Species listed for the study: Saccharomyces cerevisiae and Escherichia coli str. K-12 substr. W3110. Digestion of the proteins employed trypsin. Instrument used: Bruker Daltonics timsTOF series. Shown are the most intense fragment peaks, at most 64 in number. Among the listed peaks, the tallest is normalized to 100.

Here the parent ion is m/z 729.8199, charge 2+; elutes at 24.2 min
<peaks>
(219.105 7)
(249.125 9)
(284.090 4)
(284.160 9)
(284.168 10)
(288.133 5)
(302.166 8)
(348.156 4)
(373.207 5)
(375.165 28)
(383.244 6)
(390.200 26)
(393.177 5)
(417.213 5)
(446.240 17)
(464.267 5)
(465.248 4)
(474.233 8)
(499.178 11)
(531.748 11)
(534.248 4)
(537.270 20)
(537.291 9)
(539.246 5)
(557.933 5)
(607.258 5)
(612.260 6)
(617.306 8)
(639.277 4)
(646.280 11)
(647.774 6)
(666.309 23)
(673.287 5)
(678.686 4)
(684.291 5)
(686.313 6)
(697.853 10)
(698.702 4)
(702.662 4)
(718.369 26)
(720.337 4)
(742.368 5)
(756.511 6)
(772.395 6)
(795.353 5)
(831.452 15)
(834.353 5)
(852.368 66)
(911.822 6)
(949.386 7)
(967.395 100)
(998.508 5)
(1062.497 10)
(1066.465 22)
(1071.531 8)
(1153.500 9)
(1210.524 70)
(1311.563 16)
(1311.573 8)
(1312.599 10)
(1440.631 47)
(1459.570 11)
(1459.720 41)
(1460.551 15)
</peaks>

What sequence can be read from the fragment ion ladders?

At charge 2+, a precursor m/z of 729.8199 gives a neutral mass of 1457.625 Da.

y ions: C-terminus first, starting mass water plus a proton (19.018):
y? 390.200: +371.182 = an unresolved gap
y? 537.270: +147.070 = F
y? 666.309: +129.039 = E
y? 795.353: +129.044 = E
y? 852.368: +57.015 = G
y? 967.395: +115.027 = D
y? 1066.465: +99.070 = V
y? 1153.500: +87.035 = S
y? 1210.524: +57.024 = G
y? 1311.573: +101.049 = T
MH+ minus the last y ion: 147.06 = F

Reading the b ions from the N-terminus, with a proton (1.007) as the start:
b2 249.125: +248.118 = a gap, perhaps F + T
b4 393.177: +144.052 = a gap, perhaps G + S

Reading, N- to C-terminus: FTGSVDGEEF<gap 371.182> (unresolved stretches are given as masses).

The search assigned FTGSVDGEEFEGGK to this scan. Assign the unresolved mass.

EGGK weighs 371.180, for the gap of 371.182.
Total: 1457.631 Da calculated, 1457.625 Da from the precursor.

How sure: confident, 99%
Explained peaks: [(249.125, "b_2"), (288.133, "b_3-H2O"), (375.165, "b_4-H2O"), (390.200, "y_4"), (393.177, "b_4"), (474.233, "b_5-H2O"), (537.270, "y_5"), (646.280, "b_7-H2O"), (647.774, "y_13-NH3++"), (666.309, "y_6"), (795.353, "y_7"), (834.353, "y_8-H2O"), (852.368, "y_8"), (949.386, "y_9-H2O"), (967.395, "y_9"), (1066.465, "y_10"), (1153.500, "y_11"), (1210.524, "y_12"), (1311.573, "y_13")]